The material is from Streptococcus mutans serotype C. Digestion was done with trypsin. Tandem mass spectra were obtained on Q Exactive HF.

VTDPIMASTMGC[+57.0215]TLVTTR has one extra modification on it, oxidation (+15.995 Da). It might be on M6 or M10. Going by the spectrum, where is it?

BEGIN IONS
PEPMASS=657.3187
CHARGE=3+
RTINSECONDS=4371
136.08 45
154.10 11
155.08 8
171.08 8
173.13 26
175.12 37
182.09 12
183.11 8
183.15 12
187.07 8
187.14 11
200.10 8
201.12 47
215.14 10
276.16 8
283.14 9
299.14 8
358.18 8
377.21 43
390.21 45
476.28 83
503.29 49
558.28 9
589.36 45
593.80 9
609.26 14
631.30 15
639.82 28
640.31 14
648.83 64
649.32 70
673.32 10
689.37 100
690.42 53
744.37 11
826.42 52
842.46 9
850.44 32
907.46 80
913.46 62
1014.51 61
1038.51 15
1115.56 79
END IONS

The site is M6, that is, VTDPIM[+15.9949]ASTMGC[+57.0215]TLVTTR. M6 fits y12++ at 649.32, b7+ at 744.37 and y9+ at 1038.51; the alternative, M10, fails to.

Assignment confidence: 95%
Fragment ions: 175.12 y1+; 276.16 y2+; 377.21 y3+; 476.28 y4+; 589.36 y5+; 690.42 y6+; 850.44 y7+; 907.46 y8+; 1038.51 y9+; 649.32 y12++; 201.12 b2+; 673.32 b6+; 744.37 b7+; 640.31 y12-H2O++; 183.11 b2-H2O+; 173.13 a2+; 187.14 internal TL-CO; 215.14 internal TL; 358.18 internal PIM[+15.9949]